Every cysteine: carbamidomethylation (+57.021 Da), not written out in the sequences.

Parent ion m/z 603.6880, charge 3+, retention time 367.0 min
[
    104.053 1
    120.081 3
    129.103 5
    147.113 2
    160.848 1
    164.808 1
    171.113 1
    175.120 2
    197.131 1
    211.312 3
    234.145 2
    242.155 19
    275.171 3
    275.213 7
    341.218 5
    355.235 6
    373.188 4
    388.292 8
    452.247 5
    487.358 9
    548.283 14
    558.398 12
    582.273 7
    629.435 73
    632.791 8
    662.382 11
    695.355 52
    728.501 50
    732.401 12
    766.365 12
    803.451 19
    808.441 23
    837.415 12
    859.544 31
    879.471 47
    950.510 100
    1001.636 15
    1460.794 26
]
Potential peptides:
* FPAHELIAAMVAAVLKK 0.99
Modified residues: none
Calculated mass: 1808.0382 Da
Precursor error: +2.2 ppm
Cleavages seen: 12 of 16
Species: Toxoplasma gondii
Interpreted peaks:
[
    104.053 1 imm(M)
    120.081 3 imm(F)
    129.103 5 y1-H2O
    147.113 2 y1
    160.848 1 none
    164.808 1 none
    171.113 1 int. VA
    175.120 2 none
    197.131 1 none
    211.312 3 none
    234.145 2 none
    242.155 19 none
    275.171 3 none
    275.213 7 y2
    341.218 5 int. VAAV
    355.235 6 int. AAVL
    373.188 4 int. AAMV
    388.292 8 y3
    452.247 5 none
    487.358 9 y4
    548.283 14 int. PAHEL
    558.398 12 y5
    582.273 7 b5
    629.435 73 y6
    632.791 8 none
    662.382 11 none
    695.355 52 b6
    728.501 50 y7
    732.401 12 none
    766.365 12 none
    803.451 19 none
    808.441 23 b7
    837.415 12 none
    859.544 31 y8
    879.471 47 b8
    950.510 100 b9
    1001.636 15 y10
    1460.794 26 none
]

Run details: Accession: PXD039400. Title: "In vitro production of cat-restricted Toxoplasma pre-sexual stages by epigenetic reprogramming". The study covers Homo sapiens and Toxoplasma gondii RH. Sample conditions: strain: RH AP2XII-1 mAID / AP2XI-2 mAID; material: infected human foreskin fibroblast cells; genotype: AP2XII-1 and AP2XI-2 conditional double knockdown (auxin-inducible degron); treatment: indole-3-acetic acid (AP2 depletion); time: 48 h; medium: DMEM with 10% fetal bovine serum. The protease here was trypsin. Instrument | Q Exactive HF.